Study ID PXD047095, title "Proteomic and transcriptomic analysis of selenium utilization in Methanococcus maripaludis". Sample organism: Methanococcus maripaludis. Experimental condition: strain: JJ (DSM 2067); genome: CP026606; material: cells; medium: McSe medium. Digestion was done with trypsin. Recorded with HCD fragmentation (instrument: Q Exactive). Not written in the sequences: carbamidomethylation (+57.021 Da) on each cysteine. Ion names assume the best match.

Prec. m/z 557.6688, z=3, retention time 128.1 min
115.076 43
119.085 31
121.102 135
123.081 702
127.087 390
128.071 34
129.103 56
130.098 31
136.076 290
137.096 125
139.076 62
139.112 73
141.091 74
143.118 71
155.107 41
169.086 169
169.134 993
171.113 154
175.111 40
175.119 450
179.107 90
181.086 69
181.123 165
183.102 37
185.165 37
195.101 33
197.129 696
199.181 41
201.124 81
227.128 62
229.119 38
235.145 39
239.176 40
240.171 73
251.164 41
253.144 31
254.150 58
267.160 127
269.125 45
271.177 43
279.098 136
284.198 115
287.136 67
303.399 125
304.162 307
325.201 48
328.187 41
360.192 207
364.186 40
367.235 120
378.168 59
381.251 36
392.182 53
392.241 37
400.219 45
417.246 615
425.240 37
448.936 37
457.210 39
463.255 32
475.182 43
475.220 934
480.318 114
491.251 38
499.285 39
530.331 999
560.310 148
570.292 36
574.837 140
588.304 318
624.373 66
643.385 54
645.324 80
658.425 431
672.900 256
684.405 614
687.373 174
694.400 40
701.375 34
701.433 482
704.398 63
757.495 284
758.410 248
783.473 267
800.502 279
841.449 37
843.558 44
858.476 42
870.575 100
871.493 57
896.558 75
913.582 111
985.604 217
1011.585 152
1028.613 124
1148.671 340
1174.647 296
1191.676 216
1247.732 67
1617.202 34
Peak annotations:
m/z 175.119: y(1) +R
m/z 304.162: y(2) +E
m/z 417.246: y(3) +I
m/z 530.331: y(4) +L
m/z 701.433: y(5) +K(carb)
m/z 800.502: y(6) +V
m/z 913.582: y(7) +I
m/z 1028.613: y(8) +D
m/z 1191.676: y(9) +Y
m/z 694.400: y(11)++ +PV
m/z 171.113: b(2) +LG
m/z 284.198: b(3) +I
m/z 381.251: b(4) +P
m/z 480.318: b(5) +V
m/z 643.385: b(6) +Y
m/z 758.410: b(7) +D
m/z 871.493: b(8) +I
m/z 287.136: y(2)-NH3
m/z 400.219: y(3)-NH3
m/z 783.473: y(6)-NH3
m/z 392.241: y(6)-NH3++
m/z 896.558: y(7)-NH3
m/z 1011.585: y(8)-NH3
m/z 1174.647: y(9)-NH3
m/z 143.118: a(2)
m/z 328.187: DIV internal
m/z 360.192: PVY internal
m/z 367.235: GIPV internal
m/z 378.168: VYD internal
m/z 392.182: YDI internal
m/z 475.220: PVYD internal
m/z 491.251: VYDI internal
m/z 499.285: DIVK(carb) internal
m/z 588.304: PVYDI internal
m/z 687.373: PVYDIV internal
m/z 136.076: imm(Y)
Suggested sequence: LGIPVYDIVK(carb)LIER (0.90)
Elemental formula: C78H131N19O21
Calculated mass: 1669.9767 Da
Precursor mass error: +4.7 ppm
Intensity explained: 48%
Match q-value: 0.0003
Observed mass: 1669.985 Da
Order taken from the database: L1-G2